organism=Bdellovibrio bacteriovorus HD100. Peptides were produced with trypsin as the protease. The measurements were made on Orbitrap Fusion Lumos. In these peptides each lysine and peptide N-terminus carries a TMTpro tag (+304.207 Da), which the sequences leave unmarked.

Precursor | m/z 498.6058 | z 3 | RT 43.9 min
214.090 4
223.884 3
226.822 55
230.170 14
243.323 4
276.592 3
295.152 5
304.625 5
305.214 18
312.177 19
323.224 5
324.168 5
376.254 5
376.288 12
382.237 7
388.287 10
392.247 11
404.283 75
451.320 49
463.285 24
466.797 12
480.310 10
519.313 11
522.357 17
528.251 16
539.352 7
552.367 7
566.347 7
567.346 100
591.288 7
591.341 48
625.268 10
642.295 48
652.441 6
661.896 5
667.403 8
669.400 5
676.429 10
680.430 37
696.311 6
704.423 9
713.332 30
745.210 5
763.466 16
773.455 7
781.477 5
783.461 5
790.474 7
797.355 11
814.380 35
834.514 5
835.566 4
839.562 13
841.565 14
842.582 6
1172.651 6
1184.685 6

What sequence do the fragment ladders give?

Neutral precursor mass: 1492.796 Da, from m/z 498.6058 at charge 3+.

y fragments, read from the C-terminus, starting with one water and one proton (19.018):
y2 312.177: +293.159 = a mass that would fit H + R
y4 528.251: +216.074 = a mass that would fit C + L/I, or D + T, or E + S
y5 642.295: +114.044 = N
y6 713.332: +71.037 = A
y7 814.380: +101.048 = T
Last y -> MH+ (whole peptide): 679.42 = a stretch of undetermined residues

b ladder (N-terminus first), start = proton (1.007):
b1 404.283: +403.276 = V with the terminal +304.21
b2 567.346: +163.063 = Y
b3 680.430: +113.084 = L/I
b4 781.477: +101.047 = T

From these steps alone: VYLTAN[216.074 Da][293.159 Da]. L is written for L/I.

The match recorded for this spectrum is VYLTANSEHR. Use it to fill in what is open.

216.074 Da is SE, whose residues add up to 216.075.
293.159 Da is HR, whose residues add up to 293.160.
Peptide mass: 1492.796 Da (calculated).

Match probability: 0.99
Ions assigned:
* 312.177 = y2
* 528.251 = y4
* 642.295 = y5
* 713.332 = y6
* 814.380 = y7
* 404.283 = b1
* 567.346 = b2
* 680.430 = b3
* 781.477 = b4
* 295.152 = y2-NH3
* 625.268 = y5-NH3
* 696.311 = y6-NH3
* 797.355 = y7-NH3
* 763.466 = b4-H2O
* 376.288 = a1
* 539.352 = a2
* 652.441 = a3
* 305.214 = cleaved tag